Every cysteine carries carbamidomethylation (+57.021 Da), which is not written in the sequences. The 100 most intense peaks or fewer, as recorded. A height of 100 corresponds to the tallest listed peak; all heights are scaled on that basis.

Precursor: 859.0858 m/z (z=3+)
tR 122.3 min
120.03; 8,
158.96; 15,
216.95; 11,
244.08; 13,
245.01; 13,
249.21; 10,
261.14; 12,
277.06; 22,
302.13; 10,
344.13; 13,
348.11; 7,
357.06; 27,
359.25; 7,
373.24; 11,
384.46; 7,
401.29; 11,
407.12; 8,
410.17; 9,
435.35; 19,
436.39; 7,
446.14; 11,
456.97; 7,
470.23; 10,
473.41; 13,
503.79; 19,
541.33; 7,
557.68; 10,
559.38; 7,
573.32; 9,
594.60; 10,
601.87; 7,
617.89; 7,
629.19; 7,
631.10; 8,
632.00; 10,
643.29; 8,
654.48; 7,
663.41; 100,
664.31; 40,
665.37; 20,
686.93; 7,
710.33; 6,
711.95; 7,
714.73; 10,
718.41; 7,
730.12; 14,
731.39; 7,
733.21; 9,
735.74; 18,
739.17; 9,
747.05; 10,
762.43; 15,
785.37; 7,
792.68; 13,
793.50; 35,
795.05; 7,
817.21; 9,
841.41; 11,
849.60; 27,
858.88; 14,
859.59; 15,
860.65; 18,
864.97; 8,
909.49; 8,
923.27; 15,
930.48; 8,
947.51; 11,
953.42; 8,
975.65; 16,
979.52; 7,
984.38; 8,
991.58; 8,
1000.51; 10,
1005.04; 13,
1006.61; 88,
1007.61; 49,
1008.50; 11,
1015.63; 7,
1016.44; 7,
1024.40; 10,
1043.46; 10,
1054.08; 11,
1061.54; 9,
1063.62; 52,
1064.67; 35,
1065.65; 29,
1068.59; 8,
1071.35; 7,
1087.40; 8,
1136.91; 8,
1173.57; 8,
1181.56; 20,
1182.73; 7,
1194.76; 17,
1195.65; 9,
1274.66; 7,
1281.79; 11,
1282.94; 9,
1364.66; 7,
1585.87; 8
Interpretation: LYASPMDGTSSALSMGPFVPFIMR
Certainty: very high, 99%
Precursor mass error: +1.4 ppm; Precursor neutral mass: 2574.236 Da; Residues whose order the peaks leave open: L1-Y2, P5-A12, P20-R24
Fragment matches:
y5 663.41
y6 762.43
y7 909.49
y8 1006.61
y8²⁺ 503.79
y9 1063.62
y10 1194.76
y11 1281.79
y20²⁺ 1071.35
b2 277.06
b3 348.11
b4 435.35
b12 1181.56
b16²⁺ 785.37
y3-H2O 401.29
a2 249.21
immonium F 120.03
b4 M+1 436.39
y5 M+1 664.31
y8 M+1 1007.61
y9 M+1 1064.67
b12 M+1 1182.73
y10 M+1 1195.65
y11 M+1 1282.94

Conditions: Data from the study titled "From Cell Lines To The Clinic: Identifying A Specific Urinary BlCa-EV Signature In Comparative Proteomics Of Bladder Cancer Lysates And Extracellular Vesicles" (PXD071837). The sample derives from Homo sapiens. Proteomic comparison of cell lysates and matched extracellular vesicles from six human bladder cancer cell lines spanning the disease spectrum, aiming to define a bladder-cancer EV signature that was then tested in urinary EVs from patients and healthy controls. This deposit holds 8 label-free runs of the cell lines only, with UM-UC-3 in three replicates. Enzyme used for proteolysis: trypsin. Note that the data were acquired on Orbitrap Eclipse with HCD fragmentation. Low-resolution MS/MS; allow 0.5 m/z on fragment masses.